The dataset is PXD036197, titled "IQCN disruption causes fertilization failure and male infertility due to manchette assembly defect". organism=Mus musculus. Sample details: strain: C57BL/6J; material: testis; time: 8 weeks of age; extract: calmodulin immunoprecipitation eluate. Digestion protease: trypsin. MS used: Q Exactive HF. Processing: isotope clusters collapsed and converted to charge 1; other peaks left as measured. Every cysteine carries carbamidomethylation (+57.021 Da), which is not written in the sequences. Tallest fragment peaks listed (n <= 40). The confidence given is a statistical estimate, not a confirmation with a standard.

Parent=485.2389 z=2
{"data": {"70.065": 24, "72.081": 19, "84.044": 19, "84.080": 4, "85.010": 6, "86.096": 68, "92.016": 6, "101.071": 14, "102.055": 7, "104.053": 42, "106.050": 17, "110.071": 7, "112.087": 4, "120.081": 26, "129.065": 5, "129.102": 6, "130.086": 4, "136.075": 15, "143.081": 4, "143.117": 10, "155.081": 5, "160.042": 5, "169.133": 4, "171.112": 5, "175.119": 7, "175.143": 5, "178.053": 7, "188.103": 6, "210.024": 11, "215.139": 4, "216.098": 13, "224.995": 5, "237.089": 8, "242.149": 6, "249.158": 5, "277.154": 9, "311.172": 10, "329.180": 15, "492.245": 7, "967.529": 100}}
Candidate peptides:
1. NTLYLQMS: 0.98
Precursor error: -0.5 ppm | Intensity explained: 43% | Observed mass: 968.463 Da | Peptide ends: one end was not made by the enzyme
Ion assignments: 86.096 is imm. L/I, 104.053 is imm. M, 84.044 is imm. Q-NH3, 106.050 is y1, 136.075 is imm. Y, 329.180 is b3, 101.071 is imm. Q, 216.098 is b2, 311.172 is b3-H2O, 237.089 is y2, 492.245 is b4, 188.103 is a2